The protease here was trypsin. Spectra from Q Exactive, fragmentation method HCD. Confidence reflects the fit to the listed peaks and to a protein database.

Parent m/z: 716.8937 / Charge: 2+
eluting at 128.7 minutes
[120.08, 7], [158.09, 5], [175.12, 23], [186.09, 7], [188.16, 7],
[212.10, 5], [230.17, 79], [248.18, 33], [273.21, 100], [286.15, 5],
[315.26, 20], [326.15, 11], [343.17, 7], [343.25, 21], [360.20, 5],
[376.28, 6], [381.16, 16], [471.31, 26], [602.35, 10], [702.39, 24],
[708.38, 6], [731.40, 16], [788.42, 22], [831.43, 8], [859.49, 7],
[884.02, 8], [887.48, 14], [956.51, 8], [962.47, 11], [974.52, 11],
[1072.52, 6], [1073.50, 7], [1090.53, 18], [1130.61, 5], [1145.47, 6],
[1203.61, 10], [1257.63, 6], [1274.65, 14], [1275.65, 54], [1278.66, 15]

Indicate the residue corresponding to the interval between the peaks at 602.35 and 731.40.
Spacing 129.05 -> glutamate (E), residue mass 129.04.

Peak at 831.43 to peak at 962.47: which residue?
That is a gap of 131.04, so it matches methionine (M) (residue mass 131.04).

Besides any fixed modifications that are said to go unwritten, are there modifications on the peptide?
Yes, the peptide has a TMT 6/10/11-plex tag on the N-terminus.

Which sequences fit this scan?
[TMT6plex]-LQMEGVSVGQR, probability 99%

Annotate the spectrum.
230.17: cleaved tag
471.31: b2
702.39: y7
175.12: y1
788.42: b5
343.25: b1
315.26: a1
1090.53: y10
731.40: b4
887.48: b6
962.47: y9
974.52: b7
602.35: b3
956.51: b7-H2O
831.43: y8
343.17: y3-NH3
1073.50: y10-NH3
859.49: a6
186.09: int(GQ)
708.38: precursor-NH3(2+)
1072.52: y10-H2O
360.20: y3
158.09: y1-NH3
286.15: y2-NH3
1130.61: b9

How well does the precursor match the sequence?
Expected m/z 716.8926; deviation +1.5 ppm.